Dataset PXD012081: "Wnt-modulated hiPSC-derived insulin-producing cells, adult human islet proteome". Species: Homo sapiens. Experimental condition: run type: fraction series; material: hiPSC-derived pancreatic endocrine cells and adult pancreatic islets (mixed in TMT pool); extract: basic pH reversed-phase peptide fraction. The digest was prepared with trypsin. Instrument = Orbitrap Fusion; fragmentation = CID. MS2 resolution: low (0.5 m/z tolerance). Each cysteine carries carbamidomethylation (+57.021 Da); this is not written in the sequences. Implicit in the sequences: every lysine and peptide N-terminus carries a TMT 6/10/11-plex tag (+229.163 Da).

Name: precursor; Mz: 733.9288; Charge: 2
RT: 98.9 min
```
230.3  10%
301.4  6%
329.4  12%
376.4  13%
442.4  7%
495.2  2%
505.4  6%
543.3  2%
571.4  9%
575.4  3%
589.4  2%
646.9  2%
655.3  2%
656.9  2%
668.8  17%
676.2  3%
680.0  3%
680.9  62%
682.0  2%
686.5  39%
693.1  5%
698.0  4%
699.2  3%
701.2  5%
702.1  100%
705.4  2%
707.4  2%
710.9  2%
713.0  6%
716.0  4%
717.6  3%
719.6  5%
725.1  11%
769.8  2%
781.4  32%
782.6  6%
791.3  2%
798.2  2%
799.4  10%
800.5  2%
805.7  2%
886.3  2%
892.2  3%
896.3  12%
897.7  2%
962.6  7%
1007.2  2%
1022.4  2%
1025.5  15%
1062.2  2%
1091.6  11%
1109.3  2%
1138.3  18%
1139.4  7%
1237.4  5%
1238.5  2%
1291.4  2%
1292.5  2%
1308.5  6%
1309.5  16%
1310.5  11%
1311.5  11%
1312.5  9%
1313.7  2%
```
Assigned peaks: 301.4 a(1), 329.4 b(1), 376.4 y(1), 442.4 b(2), 505.4 y(2), 543.3 a(3), 571.4 b(3), 686.5 b(4), 725.1 precursor-H2O++, 781.4 y(4), 799.4 b(5), 800.5 b(5) isotope, 896.3 y(5), 962.6 b(6), 1025.5 y(6), 1091.6 b(7)
Likeliest peptide: VIEDIYEK 0.99
Precursor mass error: -0.2 ppm | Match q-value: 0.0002 | Neutral mass: 1465.843 Da | Order taken from the database: none